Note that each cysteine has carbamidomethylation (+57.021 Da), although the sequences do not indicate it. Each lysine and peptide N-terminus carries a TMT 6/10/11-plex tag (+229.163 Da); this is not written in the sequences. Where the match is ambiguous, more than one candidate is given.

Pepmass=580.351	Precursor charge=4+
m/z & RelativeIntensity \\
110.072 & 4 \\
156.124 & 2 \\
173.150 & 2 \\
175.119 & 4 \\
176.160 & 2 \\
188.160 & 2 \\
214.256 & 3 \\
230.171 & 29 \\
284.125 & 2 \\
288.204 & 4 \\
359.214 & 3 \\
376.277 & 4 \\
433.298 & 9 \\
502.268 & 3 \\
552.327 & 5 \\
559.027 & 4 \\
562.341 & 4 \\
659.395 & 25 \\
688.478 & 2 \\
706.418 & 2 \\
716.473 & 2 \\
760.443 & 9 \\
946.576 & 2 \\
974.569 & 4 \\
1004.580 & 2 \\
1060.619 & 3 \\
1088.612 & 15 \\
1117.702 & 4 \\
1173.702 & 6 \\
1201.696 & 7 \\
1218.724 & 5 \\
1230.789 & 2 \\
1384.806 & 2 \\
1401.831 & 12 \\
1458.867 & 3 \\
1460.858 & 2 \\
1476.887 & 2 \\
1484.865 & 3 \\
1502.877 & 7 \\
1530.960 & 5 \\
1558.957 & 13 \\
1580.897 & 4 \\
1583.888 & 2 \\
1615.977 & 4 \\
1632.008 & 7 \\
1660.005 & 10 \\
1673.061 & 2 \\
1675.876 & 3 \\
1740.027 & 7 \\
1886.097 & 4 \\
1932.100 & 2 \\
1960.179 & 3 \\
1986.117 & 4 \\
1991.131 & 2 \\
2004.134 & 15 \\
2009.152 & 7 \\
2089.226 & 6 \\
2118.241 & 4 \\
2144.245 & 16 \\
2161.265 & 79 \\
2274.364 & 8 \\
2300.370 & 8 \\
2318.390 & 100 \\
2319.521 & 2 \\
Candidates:
  EKGSNNLKTPEGK | 99%
Protein: Elongin-A (ELOA, Q14241)
Species: Homo sapiens
Residues the ladder does not order: G3-S4
Explained peaks: intact tag 230.171, internal PEG 284.125, b1 359.214, y1 376.277, y2 433.298, y3 562.341, y4 659.395, a2 688.478, b2 716.473, y5 760.443, a5 946.576, b5 974.569, a6 1060.619, b6 1088.612, y6 1117.702, a7 1173.702, b7 1201.696, y7 1230.789, y9 1458.867, a8 1530.960, b8 1558.957, a9 1632.008, b9 1660.005, b10-NH3 1740.027, b11 1886.097, y12 1960.179, p 2318.390

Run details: Source species: Homo sapiens. Experimental condition: strain: iPSC line with NKX2-1 GFP and SFTPC tdTomato reporters; material: iPSC-derived alveolar epithelial type 2 cells; genotype: doxycycline-inducible KRAS G12D in AAVS1; extract: whole proteome; tmt mix: doxycycline vs vehicle. Proteolysis: trypsin. The peptides were measured on Q Exactive HF-X. Charge deconvolution was applied to those fragments whose charge was readable.